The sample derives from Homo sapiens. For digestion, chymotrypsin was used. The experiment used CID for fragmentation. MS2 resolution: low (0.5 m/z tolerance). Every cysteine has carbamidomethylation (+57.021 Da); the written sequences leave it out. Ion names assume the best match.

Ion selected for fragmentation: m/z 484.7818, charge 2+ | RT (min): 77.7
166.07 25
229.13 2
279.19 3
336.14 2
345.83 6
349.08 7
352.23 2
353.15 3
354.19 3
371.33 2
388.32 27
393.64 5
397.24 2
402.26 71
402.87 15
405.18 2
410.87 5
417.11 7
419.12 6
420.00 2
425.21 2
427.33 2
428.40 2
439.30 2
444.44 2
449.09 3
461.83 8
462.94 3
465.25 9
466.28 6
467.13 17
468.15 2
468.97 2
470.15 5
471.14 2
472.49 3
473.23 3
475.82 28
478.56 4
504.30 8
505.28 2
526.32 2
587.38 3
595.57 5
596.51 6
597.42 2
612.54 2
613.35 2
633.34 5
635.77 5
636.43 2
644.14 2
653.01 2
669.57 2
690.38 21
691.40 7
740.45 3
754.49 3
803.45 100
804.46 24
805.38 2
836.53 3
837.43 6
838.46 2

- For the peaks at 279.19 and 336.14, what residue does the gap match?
  The separation is 56.95, consistent with glycine (G) at residue mass 57.02.

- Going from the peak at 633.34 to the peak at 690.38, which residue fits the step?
  The interval measures 57.04 and matches glycine (G), residue mass 57.02.

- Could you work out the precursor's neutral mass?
  Applying (m/z − 1.00728) × 2 yields 967.549 Da.

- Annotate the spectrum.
  y1 (166.07), y2 (279.19), y3 (336.14), b8++ (402.26), b4 (465.25), parent-H2O++ (475.82), y5 (504.30), y5 isotope (505.28), b6 (633.34), b7 (690.38), b7 isotope (691.40), y7 (754.49), b8 (803.45), b8 isotope (804.46), y8-H2O (837.43), y8-H2O isotope (838.46)

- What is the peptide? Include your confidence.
  ITHLPAGIF (secure, 99%)

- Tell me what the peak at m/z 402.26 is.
  The identity of the m/z 402.26 peak is b8++: the first 8 residues (ITHLPAGI), charge 2+.

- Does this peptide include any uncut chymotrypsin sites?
  No missed sites.

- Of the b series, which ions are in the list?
  b4, b6, b7 and b8.